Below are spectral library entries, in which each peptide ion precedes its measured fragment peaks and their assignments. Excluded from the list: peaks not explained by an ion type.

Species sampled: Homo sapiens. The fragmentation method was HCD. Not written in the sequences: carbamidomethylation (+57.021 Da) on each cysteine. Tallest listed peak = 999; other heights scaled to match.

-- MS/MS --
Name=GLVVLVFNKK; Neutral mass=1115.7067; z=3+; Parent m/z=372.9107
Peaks
120.081=72 = imm. F
129.102=155 = y(1)-H2O
130.087=19 = y(1)-NH3
143.118=999 = a(2)
147.113=43 = y(1)
171.113=208 = b(2)
257.197=23 = y(2)-H2O
270.180=47 = b(3)
275.208=81 = y(2)
312.228=99 = internal-LVV
318.196=33 = y(5)^2+
361.188=39 = internal-VFN
369.250=20 = b(4)
374.739=121 = y(6)^2+
389.251=121 = y(3)
390.212=53 = internal-FNK
424.273=100 = y(7)^2+
473.807=54 = y(8)^2+
489.281=30 = internal-VFNK
519.293=46 = y(4)-NH3
536.319=425 = y(4)
618.367=28 = y(5)-NH3
635.387=512 = y(5)
731.443=41 = y(6)-NH3
748.470=720 = y(6)
847.538=92 = y(7)
Match confidence: 0.99

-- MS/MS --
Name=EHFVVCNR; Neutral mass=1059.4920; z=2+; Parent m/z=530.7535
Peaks
102.055=32 = a(1)
110.071=562 = imm. H
112.087=24 = imm. R-NH3
120.081=28 = imm. F
133.043=50 = imm. C(cam)
158.092=65 = y(1)-NH3
175.119=248 = y(1)
219.148=24 = internal-FV-CO
239.113=93 = a(2)
247.143=29 = internal-FV
249.098=905 = b(2)-H2O
257.139=70 = internal-HF-CO
267.108=700 = b(2)
272.133=34 = y(2)-NH3
285.134=53 = internal-HF
289.159=26 = y(2)
396.166=261 = b(3)-H2O
414.177=248 = b(3)
432.165=78 = y(3)-NH3
449.191=141 = y(3)
466.232=77 = y(7)^2+
495.232=31 = b(4)-H2O
521.746=24 = parent-H2O^2+
548.262=381 = y(4)
647.328=591 = y(5)
777.370=34 = y(6)-NH3
794.396=999 = y(6)
Match confidence: 0.99

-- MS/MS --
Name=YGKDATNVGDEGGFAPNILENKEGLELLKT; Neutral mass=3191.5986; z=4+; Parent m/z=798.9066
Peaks
120.081=896 = imm. F
136.076=999 = imm. Y
173.056=223 = internal-GD
186.124=385 = internal-GK
187.072=174 = internal-DA
212.103=682 = internal-PN
242.187=316 = internal-LK
245.077=216 = internal-DE
248.161=645 = y(2)
262.119=295 = internal-GGF
283.143=175 = internal-APN
302.099=190 = internal-GDE
325.188=558 = internal-PNI
333.157=138 = internal-GGFA
367.162=187 = b(7)-NH3^2+
438.271=157 = internal-PNIL
464.217=140 = b(4)
474.330=147 = y(4)
535.253=253 = b(5)
567.315=188 = internal-PNILE
618.291=156 = b(6)-H2O
636.297=221 = b(6)
732.334=162 = b(7)-H2O
733.316=291 = b(7)-NH3
750.344=690 = b(7)
773.474=203 = y(7)
849.411=205 = b(8)
855.986=603 = y(15)^2+
891.509=229 = y(16)^2+
902.523=184 = y(8)
1021.463=161 = b(10)
1022.062=211 = y(19)^2+
1273.704=332 = y(11)
1386.793=376 = y(12)
1710.966=283 = y(15)
1711.964=369 = y(15) isotope
Match confidence: 0.99

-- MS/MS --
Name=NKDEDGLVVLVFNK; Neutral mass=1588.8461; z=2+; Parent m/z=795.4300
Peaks
120.081=214 = imm. F
129.102=999 = y(1)-H2O
147.113=339 = y(1)
226.118=662 = b(2)-NH3
243.146=366 = b(2)
244.129=105 = y(2)-NH3
261.155=503 = y(2)
262.119=75 = internal-FN
312.229=84 = internal-LVV
358.172=125 = b(3)
408.224=818 = y(3)
470.191=73 = b(4)-NH3
487.217=95 = b(4)
507.292=441 = y(4)
602.243=320 = b(5)
620.377=491 = y(5)
719.447=307 = y(6)
738.418=129 = y(13)^2+
772.344=208 = b(7)
786.427=118 = parent-H2O^2+
786.924=341 = parent-NH3^2+
818.519=282 = y(7)
871.409=405 = b(8)
970.488=321 = b(9)
988.628=422 = y(9)
1083.583=287 = b(10)
1103.649=255 = y(10)
1182.645=276 = b(11)
1232.693=382 = y(11)
1329.714=75 = b(12)
1347.717=746 = y(12)
Match confidence: 0.99